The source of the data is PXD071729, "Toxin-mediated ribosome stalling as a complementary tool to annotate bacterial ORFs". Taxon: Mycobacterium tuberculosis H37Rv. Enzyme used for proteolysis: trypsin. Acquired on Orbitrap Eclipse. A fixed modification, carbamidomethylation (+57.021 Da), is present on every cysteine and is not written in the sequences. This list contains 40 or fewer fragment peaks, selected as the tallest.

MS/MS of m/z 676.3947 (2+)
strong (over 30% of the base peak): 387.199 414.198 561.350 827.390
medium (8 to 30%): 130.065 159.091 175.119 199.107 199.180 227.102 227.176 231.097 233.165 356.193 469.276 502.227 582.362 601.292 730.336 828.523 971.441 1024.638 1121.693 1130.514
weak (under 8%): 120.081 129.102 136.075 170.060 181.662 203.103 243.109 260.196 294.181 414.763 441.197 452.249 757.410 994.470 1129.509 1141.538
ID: TEPPVPSAISILK
Certainty: 90%
Modifications: none | Calculated mass: 1350.7759 Da | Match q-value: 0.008 | Species: Mycobacterium tuberculosis | Order not shown by the fragments: T1-E2, P4-V5, P6-I11, L12-K13
Interpreted peaks: y1-18 (129.102) | a2 (203.103) | b2 (231.097) | y2 (260.196) | internal PPV (294.181) | y8^2+ (414.763) | internal PVPSA (452.249) | y11^2+ (561.350) | y8 (828.523) | y10 (1024.638) | y11 (1121.693)
Likely co-fragmented peptide: LLGGQLWESAGSPEVDPDR (3+), giving y1 (175.119) | b2 (227.176) | y3 (387.199) | b5 (469.276) | y4 (502.227) | b6 (582.362) | y5 (601.292) | y6 (730.336) | y7 (827.390) | y9 (971.441) | y11 (1129.509)